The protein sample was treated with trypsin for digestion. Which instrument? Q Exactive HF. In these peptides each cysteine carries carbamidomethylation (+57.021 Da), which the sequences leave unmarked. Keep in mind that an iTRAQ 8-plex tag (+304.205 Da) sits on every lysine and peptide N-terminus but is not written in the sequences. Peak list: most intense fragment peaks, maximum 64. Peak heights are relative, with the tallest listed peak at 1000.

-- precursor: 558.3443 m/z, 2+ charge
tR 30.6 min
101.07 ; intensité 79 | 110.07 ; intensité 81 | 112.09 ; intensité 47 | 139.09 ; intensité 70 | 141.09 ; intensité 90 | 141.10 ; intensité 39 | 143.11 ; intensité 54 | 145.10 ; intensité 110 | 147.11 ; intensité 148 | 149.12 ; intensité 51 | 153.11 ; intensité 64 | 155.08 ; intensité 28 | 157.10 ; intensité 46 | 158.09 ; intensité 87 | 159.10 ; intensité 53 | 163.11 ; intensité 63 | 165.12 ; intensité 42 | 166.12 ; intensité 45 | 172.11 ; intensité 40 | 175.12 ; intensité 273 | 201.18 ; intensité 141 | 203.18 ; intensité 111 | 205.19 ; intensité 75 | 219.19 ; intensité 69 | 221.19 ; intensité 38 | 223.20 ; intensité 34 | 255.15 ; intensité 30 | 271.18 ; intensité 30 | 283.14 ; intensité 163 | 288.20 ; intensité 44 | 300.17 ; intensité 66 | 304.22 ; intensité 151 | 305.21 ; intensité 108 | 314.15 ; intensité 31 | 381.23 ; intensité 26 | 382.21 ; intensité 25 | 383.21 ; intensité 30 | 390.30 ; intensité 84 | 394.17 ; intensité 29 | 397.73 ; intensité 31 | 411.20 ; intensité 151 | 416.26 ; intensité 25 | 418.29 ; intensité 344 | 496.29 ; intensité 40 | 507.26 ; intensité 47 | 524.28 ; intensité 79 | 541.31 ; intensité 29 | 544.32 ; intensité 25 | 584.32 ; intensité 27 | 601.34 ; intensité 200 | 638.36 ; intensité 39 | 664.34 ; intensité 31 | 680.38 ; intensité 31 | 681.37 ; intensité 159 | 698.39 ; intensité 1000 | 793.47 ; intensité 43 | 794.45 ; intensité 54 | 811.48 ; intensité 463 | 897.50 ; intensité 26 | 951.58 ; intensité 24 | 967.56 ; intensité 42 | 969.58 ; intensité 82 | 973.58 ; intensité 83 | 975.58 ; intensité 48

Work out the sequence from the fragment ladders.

For precursor m/z 558.3443 and charge 2+: neutral mass 1114.674 Da.

From the C-terminus, the y series, with water plus one proton (19.018) as its origin:
y1 175.12: +156.10 = R
y2 288.20: +113.08 = L/I
y3 416.26: +128.06 = Q
y4 544.32: +128.06 = Q
y5 601.34: +57.02 = G
y6 698.39: +97.05 = P
Taking the last y ion from MH+ leaves 417.29 = L/I with the terminal +304.21

The matched peptide reads LPGQQLR and has a calculated mass of 1114.677 Da. Note that the steps do not separate L from I.

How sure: secure, 99%
Assigned peaks:
- Q immonium, 101.07
- R-NH3 immonium, 112.09
- y1-NH3, 158.09
- y1, 175.12
- y2-NH3, 271.18
- PGQ internal, 283.14
- y2, 288.20
- GQQ internal, 314.15
- a1, 390.30
- PGQQ internal, 411.20
- y3, 416.26
- b1, 418.29
- PGQQL internal, 524.28
- y4, 544.32
- y5-NH3, 584.32
- y5, 601.34
- y6-NH3, 681.37
- y6, 698.39